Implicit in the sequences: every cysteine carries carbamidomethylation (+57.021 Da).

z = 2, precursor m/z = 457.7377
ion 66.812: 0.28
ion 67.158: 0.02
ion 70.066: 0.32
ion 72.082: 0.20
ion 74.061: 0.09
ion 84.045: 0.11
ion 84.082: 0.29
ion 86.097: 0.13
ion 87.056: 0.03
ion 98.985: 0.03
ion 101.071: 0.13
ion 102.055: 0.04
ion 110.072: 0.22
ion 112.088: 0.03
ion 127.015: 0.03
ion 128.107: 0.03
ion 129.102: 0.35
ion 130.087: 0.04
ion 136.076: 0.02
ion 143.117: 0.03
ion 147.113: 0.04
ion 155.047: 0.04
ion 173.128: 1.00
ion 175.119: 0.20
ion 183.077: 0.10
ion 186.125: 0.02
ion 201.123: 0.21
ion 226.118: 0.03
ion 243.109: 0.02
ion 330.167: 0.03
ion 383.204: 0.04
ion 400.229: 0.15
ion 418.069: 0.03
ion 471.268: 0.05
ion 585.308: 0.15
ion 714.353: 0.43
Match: TVENAPQR (0.99)
PTMs: none | Formula: C37H63N13O14 | Intensity explained: 65% | Bond coverage: 5 of 7 | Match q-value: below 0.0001 | Source protein: Chaperone protein HtpG (htpG, Q1CZI7) | Species: Myxococcus xanthus | Measured neutral mass: 913.461 Da
Matched peaks: 70.066 is immonium P, 72.082 is immonium V, 74.061 is a1+, 84.045 is immonium E-H2O, 87.056 is immonium N, 101.071 is immonium Q, 102.055 is immonium E, 112.088 is immonium R-NH3, 173.128 is a2+, 175.119 is y1+, 201.123 is b2+, 226.118 is internal PQ, 330.167 is b3+, 383.204 is y3-NH3+, 400.229 is y3+, 471.268 is y4+, 585.308 is y5+, 714.353 is y6+

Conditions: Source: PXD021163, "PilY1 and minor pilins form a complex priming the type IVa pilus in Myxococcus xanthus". The analysed material came from Myxococcus xanthus DK 1622. Sample details: strain: DK1622 derivative. For digestion, trypsin was used. Which instrument? Q Exactive.